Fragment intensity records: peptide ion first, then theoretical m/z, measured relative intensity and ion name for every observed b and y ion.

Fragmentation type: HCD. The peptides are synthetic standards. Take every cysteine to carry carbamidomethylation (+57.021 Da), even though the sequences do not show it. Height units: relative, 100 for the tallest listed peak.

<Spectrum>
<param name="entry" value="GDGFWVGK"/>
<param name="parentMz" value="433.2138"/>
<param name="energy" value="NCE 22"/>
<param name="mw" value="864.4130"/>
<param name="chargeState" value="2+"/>
<mzs>147.11 173.06 204.13 230.08 303.20 318.68 347.19 377.15 404.70 489.28 563.22 636.35 662.29 693.37 808.40</mzs>
<intensities>7 37 58 9 26 2 5 5 12 94 5 16 5 100 1</intensities>
<label>"y1" "b2" "y2" "b3" "y3" "y5 2+" "y6 2+" "b4" "y7 2+" "y4" "b5" "y5" "b6" "y6" "y7"</label>
</Spectrum>

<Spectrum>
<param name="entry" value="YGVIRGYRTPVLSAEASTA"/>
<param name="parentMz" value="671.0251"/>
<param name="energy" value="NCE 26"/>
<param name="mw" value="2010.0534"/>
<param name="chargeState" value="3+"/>
<mzs>191.10 278.13 349.17 533.79 631.85 688.40 731.91 767.43 831.95 867.47 910.99 961.51</mzs>
<intensities>60 10 2 2 7 12 13 37 81 100 87 13</intensities>
<label>"y2" "y3" "y4" "b9 2+" "b11 2+" "b12 2+" "b13 2+" "b14 2+" "b15 2+" "b16 2+" "b17 2+" "b18 2+"</label>
</Spectrum>

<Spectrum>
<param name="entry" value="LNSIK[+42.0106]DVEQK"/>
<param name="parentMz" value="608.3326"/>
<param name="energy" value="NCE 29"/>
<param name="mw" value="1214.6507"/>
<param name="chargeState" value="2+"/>
<mzs>147.11 228.13 275.17 315.17 394.71 404.21 451.25 494.77 503.28 551.79 618.31 788.41 901.50 988.53 1102.57</mzs>
<intensities>13 20 13 11 9 13 10 12 16 5 38 100 23 69 7</intensities>
<label>"y1" "b2" "y2" "b3" "y6 2+" "y3" "y7 2+" "y8 2+" "y4" "y9 2+" "y5" "y6" "y7" "y8" "y9"</label>
</Spectrum>

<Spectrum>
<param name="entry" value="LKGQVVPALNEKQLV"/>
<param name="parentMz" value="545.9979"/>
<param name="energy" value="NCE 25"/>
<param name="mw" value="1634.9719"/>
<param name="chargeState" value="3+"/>
<mzs>118.09 231.17 242.19 263.67 299.21 313.21 359.23 361.73 365.71 397.25 422.25 427.27 453.79 487.32 506.30 510.81 526.33 555.83 575.33 616.37 625.40 639.38 703.41 730.41 759.95 793.49 843.49 906.58 914.53 1011.58 1020.62 1149.66 1277.76</mzs>
<intensities>41 17 7 8 36 25 3 20 8 13 10 5 9 16 100 4 69 5 4 19 97 16 90 58 92 66 14 15 7 45 2 2 3</intensities>
<label>"y1" "y2" "b2" "b5 2+" "b3" "b6 2+" "y3" "b7 2+" "y6 2+" "b8 2+" "y7 2+" "b4" "b9 2+" "y4" "y9 2+" "b10 2+" "b5" "y10 2+" "b11 2+" "y5" "b6" "b12 2+" "b13 2+" "y6" "b14 2+" "b8" "y7" "b9" "y8" "y9" "b10" "b11" "b12"</label>
</Spectrum>